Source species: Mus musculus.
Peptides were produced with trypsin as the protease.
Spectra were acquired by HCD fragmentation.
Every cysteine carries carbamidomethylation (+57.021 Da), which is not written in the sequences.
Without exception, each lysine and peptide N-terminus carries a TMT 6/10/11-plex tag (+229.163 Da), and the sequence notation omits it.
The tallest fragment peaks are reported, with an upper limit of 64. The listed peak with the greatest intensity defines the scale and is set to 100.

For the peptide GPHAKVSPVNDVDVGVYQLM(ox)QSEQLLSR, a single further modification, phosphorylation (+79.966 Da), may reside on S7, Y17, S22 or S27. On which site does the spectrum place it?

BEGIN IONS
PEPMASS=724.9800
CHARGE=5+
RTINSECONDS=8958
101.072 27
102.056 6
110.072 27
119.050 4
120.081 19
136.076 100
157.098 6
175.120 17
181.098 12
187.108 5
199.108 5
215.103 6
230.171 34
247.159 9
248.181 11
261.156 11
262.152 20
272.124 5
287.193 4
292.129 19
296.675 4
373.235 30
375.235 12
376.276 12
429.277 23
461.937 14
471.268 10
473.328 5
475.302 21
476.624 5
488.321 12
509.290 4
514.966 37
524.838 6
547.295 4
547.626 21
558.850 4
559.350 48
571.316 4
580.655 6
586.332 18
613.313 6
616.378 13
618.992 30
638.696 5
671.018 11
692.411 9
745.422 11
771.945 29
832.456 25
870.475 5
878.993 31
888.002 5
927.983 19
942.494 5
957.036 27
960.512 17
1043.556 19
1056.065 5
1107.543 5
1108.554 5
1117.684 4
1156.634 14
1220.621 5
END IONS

So it is S7: GPHAKVS(ph)PVNDVDVGVYQLM(ox)QSEQLLSR. What is seen for b11+++ at 547.626, b13+++ at 618.992 and b13++ at 927.983 fits S7 and does not fit Y17. It is S7, and not S22, that fits b11+++ at 547.626, b13+++ at 618.992 and y7 at 832.456. There is a fit between b11+++ at 547.626, b13+++ at 618.992 and y7 at 832.456 and S7, and none between b11+++ at 547.626, b13+++ at 618.992 and y7 at 832.456 and S27.

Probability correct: 99%
What each peak is: 175.12 = y1, 262.15 = y2, 375.24 = y3, 488.32 = y4, 616.38 = y5, 745.42 = y6, 832.46 = y7, 960.51 = y8, 1107.54 = y9, 1220.62 = y10, 287.19 = b1, 261.16 = b3++, 296.68 = b4++, 475.30 = b5++, 524.84 = b6++, 471.27 = b9+++, 547.63 = b11+++, 870.48 = b12++, 580.66 = b12+++, 927.98 = b13++, 618.99 = b13+++, 671.02 = b15+++, 942.49 = y8-H2O, 1043.56 = y9-CH4SO, 1156.63 = y10-CH4SO, 1117.68 = b7-H3PO4, 559.35 = b7-H3PO4++, 771.95 = b11-H3PO4++, 878.99 = b13-H3PO4++, 957.04 = b15-H3PO4++, 157.10 = int. VG, 187.11 = int. DV-CO, 215.10 = int. DV, 272.12 = int. DVG, 292.13 = int. YQ, 101.07 = imm. Q, 102.06 = imm. E, 110.07 = imm. H, 136.08 = imm. Y, 230.17 = tag ion, 1108.55 = y9 13C